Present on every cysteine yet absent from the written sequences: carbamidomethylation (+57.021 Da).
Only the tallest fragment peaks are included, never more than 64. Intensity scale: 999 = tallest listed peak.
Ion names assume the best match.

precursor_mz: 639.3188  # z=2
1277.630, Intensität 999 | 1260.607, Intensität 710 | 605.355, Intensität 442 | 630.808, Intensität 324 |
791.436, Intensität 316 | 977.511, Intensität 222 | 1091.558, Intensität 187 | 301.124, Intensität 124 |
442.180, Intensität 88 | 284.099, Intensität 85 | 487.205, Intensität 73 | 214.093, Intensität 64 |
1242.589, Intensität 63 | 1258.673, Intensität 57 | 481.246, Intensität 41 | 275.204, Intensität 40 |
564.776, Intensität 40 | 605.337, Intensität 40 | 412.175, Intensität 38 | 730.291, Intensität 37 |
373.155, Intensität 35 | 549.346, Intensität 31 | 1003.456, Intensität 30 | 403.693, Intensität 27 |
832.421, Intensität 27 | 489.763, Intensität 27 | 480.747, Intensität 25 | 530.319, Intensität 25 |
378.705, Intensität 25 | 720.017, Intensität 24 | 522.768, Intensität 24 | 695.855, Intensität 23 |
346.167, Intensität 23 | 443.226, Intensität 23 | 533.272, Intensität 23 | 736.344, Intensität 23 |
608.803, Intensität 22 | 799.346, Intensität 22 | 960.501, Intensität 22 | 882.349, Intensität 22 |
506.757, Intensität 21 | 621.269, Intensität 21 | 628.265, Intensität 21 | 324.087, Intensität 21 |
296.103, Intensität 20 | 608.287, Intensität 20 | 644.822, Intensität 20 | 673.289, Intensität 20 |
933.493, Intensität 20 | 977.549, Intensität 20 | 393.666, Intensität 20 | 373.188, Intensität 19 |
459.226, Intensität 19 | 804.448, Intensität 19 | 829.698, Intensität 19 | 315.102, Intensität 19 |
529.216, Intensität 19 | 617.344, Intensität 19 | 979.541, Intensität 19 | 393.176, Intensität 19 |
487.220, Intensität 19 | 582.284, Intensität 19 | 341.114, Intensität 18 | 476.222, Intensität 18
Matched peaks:
* 1277.63 = precursor
* 605.36 = y6
* 630.81 = precursor-NH3++
* 791.44 = y7
* 977.51 = y8
* 1091.56 = y9
* 301.12 = b2
* 284.10 = b2-NH3
* 487.21 = b3
* 275.20 = y2
* 730.29 = b5
* 1003.46 = b8
* 480.75 = y8-NH3++
* 530.32 = y5-H2O
* 960.50 = y8-NH3
* 673.29 = b4
Best hit: WNWWGSSVKK - high
Modified residues: none | Calculated monoisotopic mass: 1276.6353 Da | Precursor error: -9.6 ppm | Bond coverage: 6 of 9 | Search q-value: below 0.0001 | Taxon: Homo sapiens | Stretches of unproven order: S6-V8

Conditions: Proteins were proteolysed with trypsin.